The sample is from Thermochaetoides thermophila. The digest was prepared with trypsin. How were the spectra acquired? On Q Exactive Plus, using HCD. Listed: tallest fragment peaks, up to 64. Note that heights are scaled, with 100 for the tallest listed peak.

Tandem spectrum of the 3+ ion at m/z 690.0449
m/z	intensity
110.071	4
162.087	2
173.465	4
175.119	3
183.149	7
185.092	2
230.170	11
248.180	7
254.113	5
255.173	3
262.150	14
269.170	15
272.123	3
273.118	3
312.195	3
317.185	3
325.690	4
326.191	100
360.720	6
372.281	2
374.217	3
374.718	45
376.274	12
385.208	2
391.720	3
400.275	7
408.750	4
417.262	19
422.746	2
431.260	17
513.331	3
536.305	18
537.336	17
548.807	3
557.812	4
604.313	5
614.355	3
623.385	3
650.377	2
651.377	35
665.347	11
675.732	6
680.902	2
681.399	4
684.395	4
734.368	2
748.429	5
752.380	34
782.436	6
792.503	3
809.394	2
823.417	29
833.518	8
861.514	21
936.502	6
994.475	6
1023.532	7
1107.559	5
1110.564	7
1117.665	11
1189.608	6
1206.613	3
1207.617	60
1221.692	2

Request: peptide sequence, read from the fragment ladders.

The 3+ precursor at m/z 690.0449 corresponds to a neutral mass of 2067.113 Da.

For the y series, read from the C-terminus and start from water plus a proton (19.018):
y1 376.274: +357.256 = K(+229.16)
y2 536.305: +160.031 = C(+57.02)
y3 665.347: +129.042 = E
y4 752.380: +87.033 = S
y5 823.417: +71.037 = A
y6 936.502: +113.085 = L/I
y7 1023.532: +87.030 = S
y8 1110.564: +87.032 = S
y9 1207.617: +97.053 = P
End of the y ladder to MH+: 860.50 = a stretch that the mass alone does not identify

b-ion series, N-terminus onward, starting at 1.007 (a proton):
b2 400.275: +399.268 = a gap (could be A + V, or G + L/I, after taking off the terminal +229.16, in either order)
b3 537.336: +137.061 = H
b4 651.377: +114.041 = N
b5 748.429: +97.052 = P
b6 861.514: +113.085 = L/I

From these steps alone: [gap 399.268]HNPLPSSLASEC(+57.02)K(+229.16). Each L may be isoleucine.

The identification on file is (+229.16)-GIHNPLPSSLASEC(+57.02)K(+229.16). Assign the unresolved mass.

399.268 = (+229.16)-GI (calculated 399.268)
The whole peptide comes to 2067.119 Da, against 2067.113 measured.

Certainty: 99%
Interpreted peaks: b4^2 326.19; y9 1207.62; b5^2 374.72; b4 651.38; y4 752.38; y5 823.42; b6 861.51; y2 536.31; b6^2 431.26; b3 537.34; b3^2 269.17; y1 376.27; y3 665.35; tag ion 230.17; a6 833.52; y8 1110.56; b2 400.28; y7 1023.53; y6 936.50; y9-H2O 1189.61; b5 748.43; int PSS-H2O 254.11; y9^2 604.31; imm. H 110.07; b9-H2O^2 557.81; a4 623.39; int PSS 272.12; b10-H2O^2 614.36; b4-H2O^2 317.19; a2 372.28; b6-NH3^2 422.75; int LPSS 385.21; y4-H2O 734.37; int PS 185.09